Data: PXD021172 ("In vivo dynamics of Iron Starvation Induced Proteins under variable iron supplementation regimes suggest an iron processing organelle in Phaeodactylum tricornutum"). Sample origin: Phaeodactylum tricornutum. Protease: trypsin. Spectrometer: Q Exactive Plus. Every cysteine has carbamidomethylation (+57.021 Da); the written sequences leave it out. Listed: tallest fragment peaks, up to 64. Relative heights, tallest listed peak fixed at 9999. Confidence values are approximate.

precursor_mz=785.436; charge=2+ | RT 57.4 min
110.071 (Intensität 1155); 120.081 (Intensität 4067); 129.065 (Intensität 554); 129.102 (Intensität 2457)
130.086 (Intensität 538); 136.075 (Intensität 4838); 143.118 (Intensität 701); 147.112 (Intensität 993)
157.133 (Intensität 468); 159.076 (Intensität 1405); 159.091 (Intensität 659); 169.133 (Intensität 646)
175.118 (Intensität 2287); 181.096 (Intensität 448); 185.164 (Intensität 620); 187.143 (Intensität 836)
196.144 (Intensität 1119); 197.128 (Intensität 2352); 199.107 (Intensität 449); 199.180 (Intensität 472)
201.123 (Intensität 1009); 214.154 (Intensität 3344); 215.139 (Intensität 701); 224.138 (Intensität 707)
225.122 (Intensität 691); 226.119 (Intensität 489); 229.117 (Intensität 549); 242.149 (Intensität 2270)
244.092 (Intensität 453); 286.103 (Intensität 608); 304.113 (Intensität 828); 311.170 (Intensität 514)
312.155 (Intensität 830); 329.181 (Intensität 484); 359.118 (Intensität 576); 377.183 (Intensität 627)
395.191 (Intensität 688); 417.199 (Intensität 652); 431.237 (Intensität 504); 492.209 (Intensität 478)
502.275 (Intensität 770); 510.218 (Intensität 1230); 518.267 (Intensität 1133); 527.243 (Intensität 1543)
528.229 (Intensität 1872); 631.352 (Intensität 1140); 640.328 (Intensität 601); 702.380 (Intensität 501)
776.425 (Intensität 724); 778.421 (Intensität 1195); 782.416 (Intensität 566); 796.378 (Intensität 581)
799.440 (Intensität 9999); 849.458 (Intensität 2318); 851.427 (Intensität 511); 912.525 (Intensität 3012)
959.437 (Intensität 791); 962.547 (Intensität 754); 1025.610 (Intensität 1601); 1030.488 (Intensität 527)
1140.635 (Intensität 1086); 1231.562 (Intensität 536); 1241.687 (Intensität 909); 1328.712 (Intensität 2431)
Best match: QLSTDILPSLAANAR
Probability correct: 99%
Other contenders: none
PTMs: none | Chemical formula: C67H116N20O23 | Monoisotopic mass: 1568.8522 Da | Backbone bonds with an ion: 10 of 14 | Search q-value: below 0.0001 | From protein: Uncharacterized protein (PHATRDRAFT_bd1699, B7S470) | Taxon: Phaeodactylum tricornutum | Order taken from the database: Q1-L2, S9-L10, A12-A14
Interpreted peaks:
- y1, 175.118
- y4, 431.237
- y5, 502.275
- y7, 702.380
- y8, 799.440
- y9, 912.525
- y10, 1025.610
- y11, 1140.635
- y12, 1241.687
- y13, 1328.712
- b2, 242.149
- b3, 329.181
- y8-NH3, 782.416
- b2-H2O, 224.138
- b2-NH3, 225.122
- b3-H2O, 311.170
- b3-NH3, 312.155
- b5-H2O, 527.243
- b5-NH3, 528.229
- b6-H2O, 640.328
- a2, 214.154
- precursor-H2O++, 776.425
- internal LS, 201.123
- internal DI, 229.117
- internal STD-H2O, 286.103
- internal STD, 304.113
- internal LSTD, 417.199